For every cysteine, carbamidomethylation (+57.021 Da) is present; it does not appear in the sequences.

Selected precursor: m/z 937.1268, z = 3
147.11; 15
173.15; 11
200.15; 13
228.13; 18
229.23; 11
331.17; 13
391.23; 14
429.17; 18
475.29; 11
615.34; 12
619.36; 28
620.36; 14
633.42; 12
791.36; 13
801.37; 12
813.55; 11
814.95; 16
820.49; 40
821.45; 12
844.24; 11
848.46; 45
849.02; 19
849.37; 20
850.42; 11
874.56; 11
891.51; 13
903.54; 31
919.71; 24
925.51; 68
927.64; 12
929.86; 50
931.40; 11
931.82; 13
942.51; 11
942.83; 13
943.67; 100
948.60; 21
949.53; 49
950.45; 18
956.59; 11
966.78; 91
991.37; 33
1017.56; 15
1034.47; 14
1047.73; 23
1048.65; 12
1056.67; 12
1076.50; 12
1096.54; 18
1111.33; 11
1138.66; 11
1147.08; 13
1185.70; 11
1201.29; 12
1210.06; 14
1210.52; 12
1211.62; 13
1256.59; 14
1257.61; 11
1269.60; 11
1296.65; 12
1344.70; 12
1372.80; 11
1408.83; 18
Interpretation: NNAEWWAAGQIDDGSFVQGIQYLVK
Match confidence: probable
Modifications: none
Error: +2.8 ppm
Backbone bonds with an ion: 7 of 24
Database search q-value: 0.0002
From protein: Peptidase (Nmar_1648, A9A1M9)
Protein positions: 490-514
Fragment ions:
147.11; 15 y(1)
173.15; 11 ?
200.15; 13 ?
228.13; 18 ?
229.23; 11 ?
331.17; 13 ?
391.23; 14 ?
429.17; 18 b(4)
475.29; 11 ?
615.34; 12 b(5)
619.36; 28 ?
620.36; 14 ?
633.42; 12 y(5)-17
791.36; 13 ?
801.37; 12 b(6)
813.55; 11 ?
814.95; 16 ?
820.49; 40 y(7)
821.45; 12 y(7) isotope
844.24; 11 ?
848.46; 45 ?
849.02; 19 ?
849.37; 20 ?
850.42; 11 ?
874.56; 11 ?
891.51; 13 ?
903.54; 31 ?
919.71; 24 ?
925.51; 68 ?
927.64; 12 ?
929.86; 50 ?
931.40; 11 ?
931.82; 13 ?
942.51; 11 ?
942.83; 13 ?
943.67; 100 ?
948.60; 21 y(8)
949.53; 49 ?
950.45; 18 ?
956.59; 11 ?
966.78; 91 ?
991.37; 33 ?
1017.56; 15 ?
1034.47; 14 ?
1047.73; 23 y(9)
1048.65; 12 y(9) isotope
1056.67; 12 ?
1076.50; 12 ?
1096.54; 18 ?
1111.33; 11 ?
1138.66; 11 ?
1147.08; 13 ?
1185.70; 11 ?
1201.29; 12 ?
1210.06; 14 ?
1210.52; 12 ?
1211.62; 13 ?
1256.59; 14 ?
1257.61; 11 ?
1269.60; 11 ?
1296.65; 12 ?
1344.70; 12 ?
1372.80; 11 ?
1408.83; 18 ?

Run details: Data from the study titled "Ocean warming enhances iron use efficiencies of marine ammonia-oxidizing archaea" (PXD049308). Source organism: Nitrosopumilus maritimus SCM1. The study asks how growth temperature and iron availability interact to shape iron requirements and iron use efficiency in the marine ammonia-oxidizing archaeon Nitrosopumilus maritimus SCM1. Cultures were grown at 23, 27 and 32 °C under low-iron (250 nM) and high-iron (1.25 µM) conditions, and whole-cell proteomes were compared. Sample conditions: strain: SCM1; material: whole cells; medium: trace metal clean medium with 1 mM ammonia. Digested with trypsin. The experiment used Orbitrap Fusion as its mass spectrometer. MS2 resolution: low (0.5 m/z tolerance).